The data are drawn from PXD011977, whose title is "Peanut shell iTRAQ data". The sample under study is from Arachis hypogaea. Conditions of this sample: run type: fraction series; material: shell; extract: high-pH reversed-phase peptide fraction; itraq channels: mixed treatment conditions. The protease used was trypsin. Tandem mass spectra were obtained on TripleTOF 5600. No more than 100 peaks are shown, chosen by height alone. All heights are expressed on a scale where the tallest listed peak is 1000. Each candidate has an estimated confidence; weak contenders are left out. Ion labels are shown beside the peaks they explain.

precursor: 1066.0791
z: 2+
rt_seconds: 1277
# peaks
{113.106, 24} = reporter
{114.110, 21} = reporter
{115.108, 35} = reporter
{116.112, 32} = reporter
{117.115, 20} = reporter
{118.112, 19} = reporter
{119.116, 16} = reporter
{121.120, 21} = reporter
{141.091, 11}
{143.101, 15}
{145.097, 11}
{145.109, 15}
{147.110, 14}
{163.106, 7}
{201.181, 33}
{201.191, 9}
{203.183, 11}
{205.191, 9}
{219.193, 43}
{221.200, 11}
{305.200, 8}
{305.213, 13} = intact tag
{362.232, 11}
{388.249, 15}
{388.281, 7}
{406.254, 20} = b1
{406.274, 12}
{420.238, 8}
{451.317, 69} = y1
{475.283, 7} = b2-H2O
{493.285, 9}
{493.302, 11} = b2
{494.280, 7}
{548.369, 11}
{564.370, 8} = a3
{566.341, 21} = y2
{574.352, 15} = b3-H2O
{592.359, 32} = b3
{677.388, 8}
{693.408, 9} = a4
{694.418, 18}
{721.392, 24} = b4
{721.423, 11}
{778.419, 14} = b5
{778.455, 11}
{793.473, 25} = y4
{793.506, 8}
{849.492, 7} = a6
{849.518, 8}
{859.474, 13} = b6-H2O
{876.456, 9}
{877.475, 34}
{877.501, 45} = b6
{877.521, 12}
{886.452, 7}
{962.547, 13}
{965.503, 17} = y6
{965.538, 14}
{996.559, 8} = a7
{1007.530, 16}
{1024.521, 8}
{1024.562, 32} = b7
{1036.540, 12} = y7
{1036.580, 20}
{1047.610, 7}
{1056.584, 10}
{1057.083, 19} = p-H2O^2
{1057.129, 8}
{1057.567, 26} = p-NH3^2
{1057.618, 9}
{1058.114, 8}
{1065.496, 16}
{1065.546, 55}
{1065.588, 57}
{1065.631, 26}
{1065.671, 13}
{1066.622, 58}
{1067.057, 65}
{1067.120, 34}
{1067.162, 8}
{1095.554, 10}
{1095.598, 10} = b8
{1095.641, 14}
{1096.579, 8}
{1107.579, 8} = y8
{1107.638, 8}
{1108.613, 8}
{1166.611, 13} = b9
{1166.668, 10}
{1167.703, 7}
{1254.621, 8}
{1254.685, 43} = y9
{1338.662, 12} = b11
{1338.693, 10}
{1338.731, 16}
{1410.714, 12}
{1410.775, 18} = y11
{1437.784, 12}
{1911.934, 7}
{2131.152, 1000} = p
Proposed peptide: (itraq8)-TSVEGVFAAGDVQDK(itraq8)
Confidence: 99%
Modifications: an iTRAQ 8-plex tag on the N-terminus and an iTRAQ 8-plex tag on K15
Theoretical neutral mass: 2130.1418 Da
Bonds covered: 12 of 14
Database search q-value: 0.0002
Species: Arachis hypogaea
Measured neutral mass: 2130.144 Da
Residues the ladder does not order: G10-D11, V12-Q13